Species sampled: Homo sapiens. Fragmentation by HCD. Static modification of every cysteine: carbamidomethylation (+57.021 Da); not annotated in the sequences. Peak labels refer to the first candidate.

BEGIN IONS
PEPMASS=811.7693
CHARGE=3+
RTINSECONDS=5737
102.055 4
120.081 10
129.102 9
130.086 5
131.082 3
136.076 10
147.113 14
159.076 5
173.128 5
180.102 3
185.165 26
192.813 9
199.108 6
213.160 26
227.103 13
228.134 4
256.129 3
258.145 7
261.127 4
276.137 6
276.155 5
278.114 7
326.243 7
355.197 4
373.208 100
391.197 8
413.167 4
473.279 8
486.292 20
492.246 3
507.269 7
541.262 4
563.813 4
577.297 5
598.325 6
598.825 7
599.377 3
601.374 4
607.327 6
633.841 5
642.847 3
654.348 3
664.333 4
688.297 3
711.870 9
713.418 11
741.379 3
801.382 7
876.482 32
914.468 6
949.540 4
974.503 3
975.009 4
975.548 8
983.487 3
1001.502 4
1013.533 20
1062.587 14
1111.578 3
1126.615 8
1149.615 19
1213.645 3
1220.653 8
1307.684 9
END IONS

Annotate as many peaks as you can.
- 147.113: y1 +K
- 276.155: y2 +E
- 373.208: y3 +P
- 486.292: y4 +L
- 599.377: y5 +L
- 713.418: y6 +N
- 876.482: y7 +Y
- 975.548: y8 +V
- 1062.587: y9 +S
- 1149.615: y10 +S
- 1220.653: y11 +A
- 1307.684: y12 +S
- 654.348: y12++
- 213.160: b2 +VL
- 326.243: b3 +L
- 473.279: b4 +M[Oxidation]
- 601.374: b5 +K
- 1013.533: b9
- 507.269: b9++
- 1126.615: b10 +L
- 563.813: b10++
- 1213.645: b11 +S
- 607.327: b11++
- 642.847: b12++ +A
- 974.503: b18++
- 129.102: y1-H2O
- 130.086: y1-NH3
- 258.145: y2-H2O
- 355.197: y3-H2O
- 949.540: b9-CH4SO
- 598.325: b11-H2O++
- 633.841: b12-H2O++
- 185.165: a2
- 131.082: internal SA-CO
- 159.076: internal SA
- 199.108: internal PE-CO
- 227.103: internal PE
- 228.134: internal NL
- 261.127: internal LM[Oxidation]
- 276.137: internal M[Oxidation]K
- 278.114: internal YN
- 391.197: internal YNL
- 413.167: internal PDAE
- 102.055: imm E
- 136.076: imm Y
- 598.825: b11-H2O++ M+1
- 975.009: b18++ M+1

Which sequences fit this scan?
  VLLM[Oxidation]KPDAELSASSVYNLLPEK, probability 0.99